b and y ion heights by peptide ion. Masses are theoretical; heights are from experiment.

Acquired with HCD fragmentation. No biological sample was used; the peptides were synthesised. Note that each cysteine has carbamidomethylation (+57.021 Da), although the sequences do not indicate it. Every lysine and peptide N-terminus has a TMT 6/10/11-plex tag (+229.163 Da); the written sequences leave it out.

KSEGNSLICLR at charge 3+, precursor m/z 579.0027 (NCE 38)
(175.119,52) <y1>
(288.203,10) <y2>
(294.218,10) <b1++>
(337.734,7) <b2++>
(402.255,24) <b3++>
(430.766,10) <b4++>
(448.234,14) <y3>
(487.787,31) <b5++>
(531.303,100) <b6++>
(561.318,14) <y4>
(587.845,86) <b7++>
(644.387,28) <b8++>
(674.402,10) <y5>
(724.403,10) <b9++>
(761.434,10) <y6>
(780.945,14) <b10++>
(875.477,7) <y7>
(932.498,17) <y8>
(1061.541,7) <y9>
(1148.573,17) <y10>

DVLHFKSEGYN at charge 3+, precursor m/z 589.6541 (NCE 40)
(133.061,26) <y1>
(296.124,5) <y2>
(345.197,40) <b1>
(347.708,59) <b4++>
(421.242,8) <b5++>
(444.266,65) <b2>
(557.350,100) <b3>
(599.871,8) <b6++>
(605.806,1) <y8++>
(643.387,2) <b7++>
(694.409,15) <b4>
(707.908,5) <b8++>
(736.419,5) <b9++>
(841.477,2) <b5>
(926.478,3) <y6>
(1073.547,3) <y7>

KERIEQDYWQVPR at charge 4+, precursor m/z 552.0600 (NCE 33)
(136.589,2) <y2++>
(175.119,12) <y1>
(272.172,19) <y2>
(291.529,2) <b3+++>
(294.218,2) <b1++>
(343.193,3) <y5++>
(358.739,2) <b2++>
(371.240,20) <y3>
(372.238,13) <b5+++>
(414.924,3) <b6+++>
(453.266,100) <b7+++>
(499.299,45) <y4>
(507.621,21) <b8+++>
(540.271,1) <y12+++>
(557.853,5) <b5++>
(569.647,12) <b9+++>
(612.333,9) <b10+++>
(621.882,2) <b6++>
(645.356,1) <b11+++>
(677.707,3) <b12+++>
(679.396,55) <b7++>
(685.378,28) <y5>
(745.381,1) <y11++>
(760.927,33) <b8++>
(848.441,11) <y6>
(853.967,8) <b9++>
(917.996,4) <b10++>
(963.468,2) <y7>
(1091.527,1) <y8>

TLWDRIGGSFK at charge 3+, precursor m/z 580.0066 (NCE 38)
(262.176,5) <y2++>
(331.218,29) <b1>
(376.276,64) <y1>
(444.302,40) <b2>
(451.258,35) <b5++>
(497.306,100) <y7++>
(523.344,24) <y2>
(536.311,2) <b7++>
(554.819,5) <y8++>
(564.822,4) <b8++>
(608.338,5) <b9++>
(610.376,15) <y3>
(630.381,25) <b3>
(647.859,15) <y9++>
(667.398,22) <y4>
(681.872,4) <b10++>
(704.401,24) <y10++>
(724.419,69) <y5>
(745.408,47) <b4>
(837.503,29) <y6>

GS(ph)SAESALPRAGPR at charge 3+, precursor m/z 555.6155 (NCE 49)
(175.119,100) <y1>
(272.172,15) <y2>
(278.669,3) <y5++>
(287.192,46) <b1>
(327.196,29) <y6++>
(329.193,33) <y3>
(383.738,10) <y7++>
(400.230,73) <y4>
(419.256,8) <y8++>
(454.190,8) <b2>
(462.772,32) <y9++>
(527.294,5) <y10++>
(541.222,10) <b3>
(556.331,7) <y5>
(562.812,4) <y11++>
(606.328,6) <y12++>
(612.259,16) <b4>
(653.384,20) <y6>
(741.302,12) <b5>
(837.505,4) <y8>
(924.537,5) <y9>

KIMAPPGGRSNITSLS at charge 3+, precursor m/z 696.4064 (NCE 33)
(106.050,3) <y1>
(219.134,8) <y2>
(294.218,17) <b1++>
(350.760,26) <b2++>
(416.280,88) <b3++>
(451.799,100) <b4++>
(500.325,15) <b5++>
(544.788,3) <y11++>
(577.362,3) <b7++>
(587.428,8) <b1>
(593.315,31) <y12++>
(700.512,3) <b2>
(784.461,5) <b11++>
(831.553,12) <b3>
(841.003,4) <b12++>
(877.474,2) <y8>
(891.527,8) <b13++>
(902.590,21) <b4>
(935.043,20) <b14++>
(991.517,6) <y10>
(1088.569,22) <y11>
(1185.622,33) <y12>
(1256.659,9) <y13>
(1387.700,4) <y14>

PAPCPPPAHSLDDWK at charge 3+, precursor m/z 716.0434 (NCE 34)
(376.276,88) <y1>
(398.260,56) <b2>
(562.355,64) <y2>
(577.803,22) <b9++>
(621.319,21) <b10++>
(649.341,3) <y9++>
(655.344,100) <b4>
(677.382,27) <y3>
(697.867,13) <y10++>
(735.374,6) <b12++>
(746.393,17) <y11++>
(752.396,5) <b5>
(792.409,23) <y4>
(792.888,3) <b13++>
(905.493,18) <y5>
(992.525,31) <y6>
(1017.539,21) <b8>
(1129.584,7) <y7>
(1200.621,3) <y8>
(1297.674,5) <y9>

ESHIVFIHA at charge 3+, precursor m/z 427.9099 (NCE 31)
(227.114,66) <y2>
(292.156,66) <b3++>
(340.198,11) <y3>
(348.698,71) <b4++>
(359.213,16) <b1>
(398.232,87) <b5++>
(446.245,31) <b2>
(471.766,49) <b6++>
(487.266,16) <y4>
(528.308,6) <b7++>
(583.304,100) <b3>
(586.335,33) <y5>
(696.388,10) <b4>
(699.419,10) <y6>
(795.456,6) <b5>

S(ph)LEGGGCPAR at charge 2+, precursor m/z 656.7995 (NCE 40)
(175.119,100) <y1>
(343.209,24) <y3>
(397.169,22) <b1>
(503.239,6) <y4>
(639.295,12) <b3>
(674.304,59) <y7>
(803.346,23) <y8>
(810.360,8) <b6>
(916.431,33) <y9>
(970.390,4) <b7>

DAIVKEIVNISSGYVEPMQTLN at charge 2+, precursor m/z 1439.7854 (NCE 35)
(133.061,7) <y1>
(345.197,17) <b1>
(416.234,13) <b2>
(475.251,8) <y4>
(529.318,20) <b3>
(628.387,10) <b4>
(703.344,57) <y6>
(821.003,21) <b11++>
(832.387,7) <y7>
(864.519,5) <b12++>
(893.030,36) <b13++>
(974.561,51) <b14++>
(985.645,14) <b5>
(1024.096,53) <b15++>
(1088.617,100) <b16++>
(1114.687,34) <b6>
(1137.143,12) <b17++>
(1202.664,9) <b18++>
(1227.771,39) <b7>
(1266.693,10) <b19++>
(1326.840,32) <b8>
(1440.883,28) <b9>
(1553.967,20) <b10>
(1640.999,8) <b11>

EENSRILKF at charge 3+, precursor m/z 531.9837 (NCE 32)
(166.086,12) <y1>
(359.213,18) <b1>
(423.219,86) <b5++>
(453.310,9) <y5++>
(479.761,7) <b6++>
(488.255,51) <b2>
(496.826,16) <y6++>
(523.344,100) <y2>
(536.303,14) <b7++>
(553.848,61) <y7++>
(602.298,47) <b3>
(618.369,51) <y8++>
(636.428,94) <y3>
(689.330,27) <b4>
(749.512,81) <y4>

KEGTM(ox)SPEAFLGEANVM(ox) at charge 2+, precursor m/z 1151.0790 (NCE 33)
(166.053,35) <y1>
(265.122,45) <y2>
(379.165,13) <y3>
(450.202,12) <y4>
(579.244,3) <y5>
(587.428,16) <b1>
(636.266,6) <y6>
(667.855,30) <b8++>
(703.374,72) <b9++>
(716.471,16) <b2>
(749.350,5) <y7>
(773.492,4) <b3>
(776.908,100) <b10++>
(833.450,60) <b11++>
(861.960,35) <b12++>
(874.540,10) <b4>
(926.482,60) <b13++>
(962.000,38) <b14++>
(1019.022,55) <b15++>
(1021.575,13) <b5>
(1068.556,24) <b16++>
(1108.607,16) <b6>
(1193.551,3) <y11>
(1334.703,11) <b8>
(1405.740,10) <b9>
(1552.808,10) <b10>
(1665.892,6) <b11>

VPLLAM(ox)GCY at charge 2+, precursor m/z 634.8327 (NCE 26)
(182.081,6) <y1>
(329.239,31) <b1>
(342.112,24) <y2>
(399.133,13) <y3>
(539.375,27) <b3>
(546.169,14) <y4>
(617.206,11) <y5>
(652.460,67) <b4>
(723.497,100) <b5>
(730.290,5) <y6>
(870.532,56) <b6>
(927.553,38) <b7>
(940.427,11) <y8>
(1087.584,8) <b8>